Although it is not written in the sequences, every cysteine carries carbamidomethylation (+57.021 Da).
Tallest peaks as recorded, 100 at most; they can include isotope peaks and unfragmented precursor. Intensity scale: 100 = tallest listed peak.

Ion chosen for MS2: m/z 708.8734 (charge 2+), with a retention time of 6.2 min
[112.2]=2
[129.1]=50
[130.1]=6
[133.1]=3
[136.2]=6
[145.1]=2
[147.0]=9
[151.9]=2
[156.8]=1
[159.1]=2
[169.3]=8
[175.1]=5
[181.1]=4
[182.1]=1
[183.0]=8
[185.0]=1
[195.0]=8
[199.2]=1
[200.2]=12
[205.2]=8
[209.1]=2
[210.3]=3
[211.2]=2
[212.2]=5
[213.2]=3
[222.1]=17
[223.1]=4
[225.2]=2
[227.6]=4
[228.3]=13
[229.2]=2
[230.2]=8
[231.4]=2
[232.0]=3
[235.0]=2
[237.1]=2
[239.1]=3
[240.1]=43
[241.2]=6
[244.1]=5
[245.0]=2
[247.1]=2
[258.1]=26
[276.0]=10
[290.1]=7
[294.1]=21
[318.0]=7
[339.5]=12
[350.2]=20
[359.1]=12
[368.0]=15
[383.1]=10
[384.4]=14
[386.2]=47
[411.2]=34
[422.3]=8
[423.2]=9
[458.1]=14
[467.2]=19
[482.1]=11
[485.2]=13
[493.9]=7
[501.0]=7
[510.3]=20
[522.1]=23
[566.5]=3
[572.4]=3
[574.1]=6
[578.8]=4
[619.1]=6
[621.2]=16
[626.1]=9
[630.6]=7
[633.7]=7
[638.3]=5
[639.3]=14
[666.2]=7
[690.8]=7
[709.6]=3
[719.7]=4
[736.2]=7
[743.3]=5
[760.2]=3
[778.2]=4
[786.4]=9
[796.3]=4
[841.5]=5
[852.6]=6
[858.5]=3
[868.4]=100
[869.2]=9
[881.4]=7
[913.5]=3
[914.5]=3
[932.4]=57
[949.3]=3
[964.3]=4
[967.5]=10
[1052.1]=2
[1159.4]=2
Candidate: EKQVPVDVVEM[Oxidation]K
Probability: 99%
Alternative assignments: nothing close
Modified residues: oxidation on M11
Molecular formula: C61H105N15O21S
Theoretical neutral mass: 1415.7330 Da
Bonds covered: 8 of 11
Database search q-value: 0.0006
Residues the ladder does not order: E1-K2, P5-D7
Annotated peaks: 129.1 y1-H2O, 147.0 y1, 230.2 a2, 240.1 b2-H2O, 258.1 b2, 276.0 y2-H2O, 294.1 y2, 386.2 b3, 423.2 y3, 467.2 b4-H2O, 485.2 b4, 522.1 y4, 621.2 y5, 796.3 b7, 914.5 y8-H2O, 932.4 y8

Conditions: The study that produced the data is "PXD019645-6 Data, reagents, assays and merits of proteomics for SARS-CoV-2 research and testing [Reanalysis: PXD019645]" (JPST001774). Proteolysis was carried out with trypsin. The experiment used Orbitrap Fusion Lumos as its mass spectrometer. Fragments were measured at unit resolution, so match them within 0.5 m/z.